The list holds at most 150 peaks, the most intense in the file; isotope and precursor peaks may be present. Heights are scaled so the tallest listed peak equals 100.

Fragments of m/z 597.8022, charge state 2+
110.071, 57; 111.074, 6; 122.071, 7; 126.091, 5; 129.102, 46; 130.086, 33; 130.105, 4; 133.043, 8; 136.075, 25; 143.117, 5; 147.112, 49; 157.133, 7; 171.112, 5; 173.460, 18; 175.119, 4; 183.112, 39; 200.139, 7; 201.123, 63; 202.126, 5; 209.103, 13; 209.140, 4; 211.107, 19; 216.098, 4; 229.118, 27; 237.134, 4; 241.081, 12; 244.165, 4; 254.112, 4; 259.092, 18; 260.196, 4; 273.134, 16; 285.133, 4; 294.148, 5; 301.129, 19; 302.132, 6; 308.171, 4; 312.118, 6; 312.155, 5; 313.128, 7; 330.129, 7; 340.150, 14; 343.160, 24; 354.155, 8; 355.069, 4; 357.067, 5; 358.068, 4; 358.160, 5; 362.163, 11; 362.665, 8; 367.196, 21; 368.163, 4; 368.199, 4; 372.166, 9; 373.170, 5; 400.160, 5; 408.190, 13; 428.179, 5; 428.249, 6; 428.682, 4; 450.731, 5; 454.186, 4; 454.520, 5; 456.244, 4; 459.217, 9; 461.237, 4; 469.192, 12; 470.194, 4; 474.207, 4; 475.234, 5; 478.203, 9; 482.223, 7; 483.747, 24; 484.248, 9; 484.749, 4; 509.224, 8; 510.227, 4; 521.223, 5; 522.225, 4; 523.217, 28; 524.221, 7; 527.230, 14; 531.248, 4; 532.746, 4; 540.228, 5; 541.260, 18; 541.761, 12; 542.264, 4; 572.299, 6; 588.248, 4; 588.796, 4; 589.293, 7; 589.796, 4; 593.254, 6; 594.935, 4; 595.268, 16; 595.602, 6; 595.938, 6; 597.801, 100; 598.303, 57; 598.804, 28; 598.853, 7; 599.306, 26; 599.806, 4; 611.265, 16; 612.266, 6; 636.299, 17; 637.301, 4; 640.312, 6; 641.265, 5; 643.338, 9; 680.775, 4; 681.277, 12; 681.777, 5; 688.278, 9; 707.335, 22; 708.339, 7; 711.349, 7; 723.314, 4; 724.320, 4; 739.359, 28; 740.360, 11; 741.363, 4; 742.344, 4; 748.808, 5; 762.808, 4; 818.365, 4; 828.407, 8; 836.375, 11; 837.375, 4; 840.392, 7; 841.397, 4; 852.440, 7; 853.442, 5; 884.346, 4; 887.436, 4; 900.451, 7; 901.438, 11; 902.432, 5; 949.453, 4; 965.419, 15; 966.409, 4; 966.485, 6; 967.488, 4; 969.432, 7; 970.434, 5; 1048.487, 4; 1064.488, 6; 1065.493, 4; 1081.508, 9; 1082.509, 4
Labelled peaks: 147.112 -> y1; 367.196 -> y3; 482.223 -> y4; 611.265 -> y5; 739.359 -> y6; 852.440 -> y7; 966.485 -> y8; 483.747 -> y8 2+; 1081.508 -> y9; 541.260 -> y9 2+; 229.118 -> b2; 343.160 -> b3; 456.244 -> b4; 828.407 -> b7; 1048.487 -> b9; 129.102 -> y1-H2O; 130.086 -> y1-NH3; 593.254 -> y5-H2O; 949.453 -> y8-NH3; 475.234 -> y8-NH3 2+; 1064.488 -> y9-NH3; 532.746 -> y9-NH3 2+; 211.107 -> b2-H2O; 201.123 -> a2; 428.249 -> a4; 588.796 -> p-H2O 2+; 589.293 -> p-NH3 2+; 597.801 -> p 2+; 373.170 -> KED internal; 136.075 -> immonium Y; 130.105 -> y1-H2O 13C; 202.126 -> a2 13C; 368.199 -> y3 13C; 484.248 -> y8 2+ 13C; 484.749 -> y8 2+ 13C2; 541.761 -> y9 2+ 13C; 542.264 -> y9 2+ 13C2; 589.796 -> p-NH3 2+ 13C; 598.303 -> p 2+ 13C; 598.804 -> p 2+ 13C2; 599.306 -> p 2+ 13C3; 612.266 -> y5 13C; 740.360 -> y6 13C; 741.363 -> y6 13C2; 853.442 -> y7 13C; 967.488 -> y8 13C; 1065.493 -> y9-NH3 13C; 1082.509 -> y9 13C
Peptide: LDNLKEDGYK
Confidence: confident
Could also be: nothing close
PTMs: none; Elemental formula: C52H83N13O19; Calculated monoisotopic mass: 1193.5928 Da; Bond coverage: 8 of 9; Observed mass: 1193.590 Da
Another precursor seems to contribute: EVEEAIDNM[Oxidation]K, charge 2, m/z 597.27; its peaks: 294.148 -> y2; 358.160 -> b3; 408.190 -> y3; 523.217 -> y4; 636.299 -> y5; 707.335 -> y6; 836.375 -> y7; 965.419 -> y8

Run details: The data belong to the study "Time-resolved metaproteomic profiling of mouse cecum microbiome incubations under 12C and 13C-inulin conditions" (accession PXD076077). The sample was digested using trypsin. Setup: Orbitrap Fusion, HCD.